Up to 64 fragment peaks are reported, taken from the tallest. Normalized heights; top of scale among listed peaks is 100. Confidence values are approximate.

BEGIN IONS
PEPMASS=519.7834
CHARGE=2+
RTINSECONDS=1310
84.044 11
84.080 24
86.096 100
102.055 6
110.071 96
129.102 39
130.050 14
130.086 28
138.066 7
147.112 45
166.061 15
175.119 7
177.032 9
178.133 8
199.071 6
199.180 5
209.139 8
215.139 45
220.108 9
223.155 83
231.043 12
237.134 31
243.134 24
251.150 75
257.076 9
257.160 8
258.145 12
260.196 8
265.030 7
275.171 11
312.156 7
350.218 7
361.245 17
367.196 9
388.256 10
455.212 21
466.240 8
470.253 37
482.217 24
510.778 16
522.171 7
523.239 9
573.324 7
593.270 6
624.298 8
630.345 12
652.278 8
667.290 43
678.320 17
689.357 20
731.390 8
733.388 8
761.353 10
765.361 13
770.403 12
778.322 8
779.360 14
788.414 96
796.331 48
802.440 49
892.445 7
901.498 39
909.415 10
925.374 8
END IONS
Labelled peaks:
ion	m/z
imm K-NH3	84.08
imm L/I	86.10
imm H	110.07
y1-H2O	129.10
y1-NH3	130.09
y1	147.11
int. TL	215.14
a2	223.16
b2	251.15
y2	260.20
y3	361.25
b5	466.24
prec-H2O++	510.78
y5	573.32
y6	630.35
b7	678.32
y7	731.39
b8-H2O	761.35
y8-H2O	770.40
b8	779.36
y8	788.41
b9	892.45
y9	901.50
Top candidate: HLGTGPDTLK 99%
Modifications: none
Formula: C45H75N13O15
Theoretical neutral mass: 1037.5506 Da
Precursor error: +1.6 ppm
Cleavages seen: 8 of 9
Residues the ladder does not order: P6-D7

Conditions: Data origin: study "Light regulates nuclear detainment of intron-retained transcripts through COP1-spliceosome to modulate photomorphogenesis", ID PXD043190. The sample was prepared from Arabidopsis thaliana. Recorded for this sample: genotype: DCS2 overexpression (YFP tag); treatment: immunoprecipitation bait DCS2 (YFP tag). The protein sample was treated with trypsin for digestion. Mass spectrometer Orbitrap Fusion, fragmentation HCD.